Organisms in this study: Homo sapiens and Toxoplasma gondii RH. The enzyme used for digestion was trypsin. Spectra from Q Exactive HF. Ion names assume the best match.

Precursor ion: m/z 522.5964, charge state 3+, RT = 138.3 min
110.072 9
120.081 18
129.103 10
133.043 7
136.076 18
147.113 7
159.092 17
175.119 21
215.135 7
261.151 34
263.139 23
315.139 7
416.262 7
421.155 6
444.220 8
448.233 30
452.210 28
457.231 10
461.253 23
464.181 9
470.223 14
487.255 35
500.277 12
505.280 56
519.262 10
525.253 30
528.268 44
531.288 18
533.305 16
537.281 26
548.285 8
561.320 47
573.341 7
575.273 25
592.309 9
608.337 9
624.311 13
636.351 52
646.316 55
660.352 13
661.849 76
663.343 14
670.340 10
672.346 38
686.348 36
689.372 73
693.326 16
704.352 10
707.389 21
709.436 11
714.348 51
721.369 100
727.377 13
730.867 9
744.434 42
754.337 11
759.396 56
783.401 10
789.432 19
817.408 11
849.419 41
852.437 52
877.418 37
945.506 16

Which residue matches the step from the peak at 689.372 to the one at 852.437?
The separation is 163.065, consistent with tyrosine (Y) at residue mass 163.063.

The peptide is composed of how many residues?
11 residues long.

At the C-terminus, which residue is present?
Arginine, R.

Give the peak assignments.
mz,ion
175.119,y1 +R
448.233,y3 +WS
561.320,y4 +I
689.372,y5 +Q
852.437,y6 +Y
457.231,b3 +RHY
528.268,b4 +A
714.348,b5 +W
877.418,b6 +Y
672.346,y5-NH3
500.277,a4
849.419,a6
110.072,immonium H
136.076,immonium Y
159.092,immonium W

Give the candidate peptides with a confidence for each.
RHYAWYQIWSR
Certainty: near certain
Close rivals: n/a

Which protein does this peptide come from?
Putative transmembrane protein (BN1205_031615, A0A125YPD1, Toxoplasma gondii), residues 20 to 30.